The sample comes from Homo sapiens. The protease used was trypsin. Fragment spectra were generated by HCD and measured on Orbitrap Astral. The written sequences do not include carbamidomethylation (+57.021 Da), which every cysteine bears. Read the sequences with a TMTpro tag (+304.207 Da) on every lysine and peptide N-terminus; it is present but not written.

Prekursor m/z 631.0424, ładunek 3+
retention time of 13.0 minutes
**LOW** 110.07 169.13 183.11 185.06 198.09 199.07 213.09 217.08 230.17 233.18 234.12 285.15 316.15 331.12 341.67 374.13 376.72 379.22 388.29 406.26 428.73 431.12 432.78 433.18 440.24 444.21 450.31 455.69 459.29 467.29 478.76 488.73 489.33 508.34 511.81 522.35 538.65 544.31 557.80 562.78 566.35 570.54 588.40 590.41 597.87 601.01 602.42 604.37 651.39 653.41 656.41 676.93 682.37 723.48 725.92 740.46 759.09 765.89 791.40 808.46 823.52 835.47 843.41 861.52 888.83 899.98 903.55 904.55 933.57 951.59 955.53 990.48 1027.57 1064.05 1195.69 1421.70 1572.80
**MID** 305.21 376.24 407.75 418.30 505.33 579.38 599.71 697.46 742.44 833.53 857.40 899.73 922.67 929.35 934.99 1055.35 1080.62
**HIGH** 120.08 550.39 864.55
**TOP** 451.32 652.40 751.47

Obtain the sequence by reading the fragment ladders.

The precursor at m/z 631.0424, charge 3+, has a neutral mass of 1890.105 Da.

Here is the y series, read from the C-terminus and starting from water plus a proton (19.018):
y1 451.32: +432.30 = K(+304.21)
y2 550.39: +99.07 = V
y3 697.46: +147.07 = F
y? 1027.57: +330.11 = an open gap
MH+ minus the last y ion: 863.54 = an open gap

b series, N-terminal end first, starting from the mass of a proton (1.007):
b1 406.26: +405.25 = T with the terminal +304.21
b2 505.33: +99.07 = V
b3 652.40: +147.07 = F
b4 751.47: +99.07 = V
b5 864.55: +113.08 = L/I
b6 951.59: +87.04 = S
b7 1080.62: +129.03 = E

Given the precursor mass, the b ion at 1080.62 and the y ion at 697.46 break bonds that are 114.04 apart: N

The match is the peptide TVFVLSENFVK. Its calculated mass is 1890.111 Da. Note that the steps do not separate L from I.

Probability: 99%
Fragment annotation: imm(F) at 120.08, SE-H2O internal at 199.07, SE internal at 217.08, cleaved tag at 305.21, SEN internal at 331.12, b1 at 406.26, LSEN internal at 444.21, y1 at 451.32, VFVL internal at 459.29, b2 at 505.33, y2 at 550.39, b3 at 652.40, y3 at 697.46, b4 at 751.47, b5 at 864.55, b6-H2O at 933.57, b6 at 951.59, y6 at 1027.57, b7 at 1080.62